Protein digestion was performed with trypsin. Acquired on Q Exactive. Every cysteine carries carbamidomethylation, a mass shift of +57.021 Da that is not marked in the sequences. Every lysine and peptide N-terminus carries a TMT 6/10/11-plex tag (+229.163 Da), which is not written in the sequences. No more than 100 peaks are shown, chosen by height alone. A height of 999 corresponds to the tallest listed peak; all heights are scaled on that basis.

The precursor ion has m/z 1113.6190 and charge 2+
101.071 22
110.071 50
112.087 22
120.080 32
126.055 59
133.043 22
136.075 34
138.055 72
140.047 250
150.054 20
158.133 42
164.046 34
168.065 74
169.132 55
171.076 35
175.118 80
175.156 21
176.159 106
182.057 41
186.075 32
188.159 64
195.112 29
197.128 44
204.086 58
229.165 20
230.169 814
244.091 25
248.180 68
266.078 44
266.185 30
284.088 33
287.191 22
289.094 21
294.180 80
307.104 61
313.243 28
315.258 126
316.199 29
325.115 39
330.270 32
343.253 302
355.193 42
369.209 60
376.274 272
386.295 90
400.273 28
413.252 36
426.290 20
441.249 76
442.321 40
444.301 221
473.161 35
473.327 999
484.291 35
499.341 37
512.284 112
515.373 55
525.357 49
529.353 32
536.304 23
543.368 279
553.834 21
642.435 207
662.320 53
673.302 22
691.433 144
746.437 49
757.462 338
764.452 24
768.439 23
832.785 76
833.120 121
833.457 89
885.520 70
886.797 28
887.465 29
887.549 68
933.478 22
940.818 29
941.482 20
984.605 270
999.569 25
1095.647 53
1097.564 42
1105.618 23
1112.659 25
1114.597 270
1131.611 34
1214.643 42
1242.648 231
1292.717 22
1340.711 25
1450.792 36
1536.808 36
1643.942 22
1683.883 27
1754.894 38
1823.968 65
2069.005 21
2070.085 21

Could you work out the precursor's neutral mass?
Using (m/z − 1.00728) × 2, the mass is 2225.223 Da.

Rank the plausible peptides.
{"ITVVDQNDQPPVFAPK": "90%"}

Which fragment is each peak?
376.274: y1, 473.327: y2, 691.433: y4, 887.549: y6, 984.605: y7, 1683.883: y13, 343.253: b1, 444.301: b2, 543.368: b3, 642.435: b4, 757.462: b5, 885.520: b6, 999.569: b7, 1242.648: b9, 426.290: b2-H2O, 525.357: b3-H2O, 1097.564: b8-NH3, 315.258: a1, 515.373: a3, 169.132: int. PV-CO, 195.112: int. PP, 197.128: int. PV, 244.091: int. DQ, 294.180: int. PPV, 441.249: int. PPVF, 473.161: int. DQND, 512.284: int. PPVFA, 101.071: Imm-Q, 120.080: Imm-F, 230.169: tag ion

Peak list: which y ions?
y1, y2, y4, y6, y7 and y13.